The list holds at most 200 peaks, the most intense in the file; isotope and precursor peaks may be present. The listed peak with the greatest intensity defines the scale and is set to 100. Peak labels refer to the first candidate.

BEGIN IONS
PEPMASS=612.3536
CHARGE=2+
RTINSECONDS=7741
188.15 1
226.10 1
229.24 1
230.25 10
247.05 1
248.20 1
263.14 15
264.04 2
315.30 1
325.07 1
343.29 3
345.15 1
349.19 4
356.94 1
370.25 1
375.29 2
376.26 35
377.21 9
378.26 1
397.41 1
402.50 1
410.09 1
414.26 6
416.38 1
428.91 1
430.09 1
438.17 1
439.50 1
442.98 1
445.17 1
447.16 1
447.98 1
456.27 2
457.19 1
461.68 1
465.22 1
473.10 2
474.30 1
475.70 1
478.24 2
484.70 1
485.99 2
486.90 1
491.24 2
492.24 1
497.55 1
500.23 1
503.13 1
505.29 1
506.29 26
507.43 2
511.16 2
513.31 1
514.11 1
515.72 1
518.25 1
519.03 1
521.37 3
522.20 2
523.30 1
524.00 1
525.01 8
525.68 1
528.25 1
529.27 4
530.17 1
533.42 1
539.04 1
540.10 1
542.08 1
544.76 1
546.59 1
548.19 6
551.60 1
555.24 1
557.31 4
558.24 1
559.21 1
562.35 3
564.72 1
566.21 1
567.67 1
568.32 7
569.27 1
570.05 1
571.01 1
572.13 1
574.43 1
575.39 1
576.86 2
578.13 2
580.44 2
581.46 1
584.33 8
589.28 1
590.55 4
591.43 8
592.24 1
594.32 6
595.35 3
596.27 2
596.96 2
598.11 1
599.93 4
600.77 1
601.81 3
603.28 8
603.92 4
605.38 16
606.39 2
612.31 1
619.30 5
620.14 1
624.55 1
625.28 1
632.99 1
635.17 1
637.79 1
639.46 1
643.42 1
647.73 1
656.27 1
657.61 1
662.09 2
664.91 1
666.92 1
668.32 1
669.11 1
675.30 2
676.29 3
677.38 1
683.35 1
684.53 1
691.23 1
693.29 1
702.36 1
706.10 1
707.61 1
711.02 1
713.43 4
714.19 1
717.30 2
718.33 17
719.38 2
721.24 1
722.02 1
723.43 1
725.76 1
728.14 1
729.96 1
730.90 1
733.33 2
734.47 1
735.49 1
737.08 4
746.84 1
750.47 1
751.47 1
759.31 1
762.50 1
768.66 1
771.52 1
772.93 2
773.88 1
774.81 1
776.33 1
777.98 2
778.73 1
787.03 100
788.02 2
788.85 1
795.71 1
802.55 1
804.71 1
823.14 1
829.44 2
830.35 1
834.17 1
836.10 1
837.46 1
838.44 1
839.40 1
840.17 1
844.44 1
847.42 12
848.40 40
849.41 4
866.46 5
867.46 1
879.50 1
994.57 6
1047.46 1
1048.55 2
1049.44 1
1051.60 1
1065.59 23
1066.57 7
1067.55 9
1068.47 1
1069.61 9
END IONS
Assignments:
- y1 +K(+229.16), 376.26
- y3 +GD, 548.19
- y4 +G, 605.38
- y5 +L, 718.33
- y6 +E, 847.42
- b1 +(+229.16)-F, 377.21
- b2 +E, 506.29
- b3 +L, 619.30
- b4 +G, 676.29
- b6 +GD, 848.40
- y6-H2O, 829.44
- a1, 349.19
- a2, 478.24
- a3, 591.43
- precursor-H2O^2, 603.28
- b1+i, 378.26
- b2+i, 507.43
- y4+i, 606.39
- b3+i, 620.14
- b4+i, 677.38
- y5+i, 719.38
- y6-H2O+i, 830.35
- b6+i, 849.41
Peptide: (+229.16)-FELGGDK(+229.16)
Confidence in the match: confident, 99%
PTMs: a TMT 6/10/11-plex tag on the N-terminus and a TMT 6/10/11-plex tag on K7 | Chemical formula: C50[13C]8H92N10[15N]2O16 | Theoretical neutral mass: 1222.6963 Da | Error: -3.0 ppm | Explained intensity: 33% | Bond coverage: 5 of 6 | Precursor neutral mass: 1222.693 Da | Peptide ends: one end was not made by the enzyme | Order not shown by the fragments: G5-D6

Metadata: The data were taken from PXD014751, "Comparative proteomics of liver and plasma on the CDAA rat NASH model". organism=Rattus norvegicus. Recorded for this sample: strain: Han Wistar (RjHan:WI); time: 12 weeks on diet; diet: CDAA and CSAA animals mixed in one TMT plex. Digestion was done with trypsin. Tandem mass spectra were obtained on Orbitrap Fusion Lumos by means of CID fragmentation. The fragment scans are low resolution (about ±0.5 m/z).